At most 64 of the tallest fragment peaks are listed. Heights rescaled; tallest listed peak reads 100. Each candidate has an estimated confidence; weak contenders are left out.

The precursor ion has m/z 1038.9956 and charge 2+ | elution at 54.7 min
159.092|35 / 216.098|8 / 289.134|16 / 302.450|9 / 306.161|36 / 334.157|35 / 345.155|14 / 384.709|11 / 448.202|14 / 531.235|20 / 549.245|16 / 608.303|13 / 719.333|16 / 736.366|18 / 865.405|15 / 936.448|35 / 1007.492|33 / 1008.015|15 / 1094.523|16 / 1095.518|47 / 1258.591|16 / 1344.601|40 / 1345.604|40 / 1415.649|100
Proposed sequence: WFNTIASYSAAEQGQFEK, confident
Modifications: none; Molecular formula: C95H133N23O30; Calculated monoisotopic mass: 2075.9589 Da; Precursor mass error: +8.6 ppm; Intensity explained: 79%; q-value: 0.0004; Neutral mass: 2075.977 Da
Assigned peaks:
159.092|35 [imm(W)] / 216.098|8 [internal NT] / 289.134|16 [n/a] / 302.450|9 [n/a] / 306.161|36 [a2] / 334.157|35 [b2] / 345.155|14 [n/a] / 384.709|11 [n/a] / 448.202|14 [b3] / 531.235|20 [b4-H2O] / 549.245|16 [b4] / 608.303|13 [y5] / 719.333|16 [y6-NH3] / 736.366|18 [y6] / 865.405|15 [y7] / 936.448|35 [y8] / 1007.492|33 [y9] / 1008.015|15 [n/a] / 1094.523|16 [y10] / 1095.518|47 [n/a] / 1258.591|16 [n/a] / 1344.601|40 [y12] / 1345.604|40 [y12 13C] / 1415.649|100 [y13]

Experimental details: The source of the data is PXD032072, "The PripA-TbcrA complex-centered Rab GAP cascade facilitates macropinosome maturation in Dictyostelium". The analysed material came from Dictyostelium discoideum. The peptides result from digestion with trypsin. MS instrument: Q Exactive | fragmentation: HCD.